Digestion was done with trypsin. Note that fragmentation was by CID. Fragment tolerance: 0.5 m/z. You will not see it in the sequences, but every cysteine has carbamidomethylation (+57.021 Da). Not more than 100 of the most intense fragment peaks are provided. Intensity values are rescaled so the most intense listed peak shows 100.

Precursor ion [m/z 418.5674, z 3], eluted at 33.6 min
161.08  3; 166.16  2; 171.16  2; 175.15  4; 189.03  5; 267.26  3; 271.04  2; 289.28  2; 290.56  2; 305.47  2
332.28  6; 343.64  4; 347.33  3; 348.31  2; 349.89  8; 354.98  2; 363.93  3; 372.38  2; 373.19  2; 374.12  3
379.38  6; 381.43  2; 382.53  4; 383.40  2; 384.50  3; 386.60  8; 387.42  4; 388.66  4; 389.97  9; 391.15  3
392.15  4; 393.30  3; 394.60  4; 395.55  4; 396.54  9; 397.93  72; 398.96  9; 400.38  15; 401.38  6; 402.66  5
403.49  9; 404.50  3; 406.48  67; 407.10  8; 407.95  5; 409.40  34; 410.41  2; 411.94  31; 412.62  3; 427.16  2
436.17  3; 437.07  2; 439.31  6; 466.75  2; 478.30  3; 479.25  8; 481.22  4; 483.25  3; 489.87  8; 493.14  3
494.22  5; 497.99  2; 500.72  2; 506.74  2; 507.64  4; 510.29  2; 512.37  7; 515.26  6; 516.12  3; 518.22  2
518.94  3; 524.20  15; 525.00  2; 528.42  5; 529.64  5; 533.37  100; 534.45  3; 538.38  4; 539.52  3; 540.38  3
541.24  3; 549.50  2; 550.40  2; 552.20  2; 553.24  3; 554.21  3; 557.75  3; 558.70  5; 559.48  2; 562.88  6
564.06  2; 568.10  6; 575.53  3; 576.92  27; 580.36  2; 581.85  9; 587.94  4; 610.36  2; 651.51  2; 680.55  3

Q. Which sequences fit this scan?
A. TSSTLIAYNKR
Reliability: 90%

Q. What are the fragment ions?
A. y1 (175.15), y3-NH3 (400.38), y8++ (489.87), y9++ (533.37), y10++ (576.92), y4 (580.36)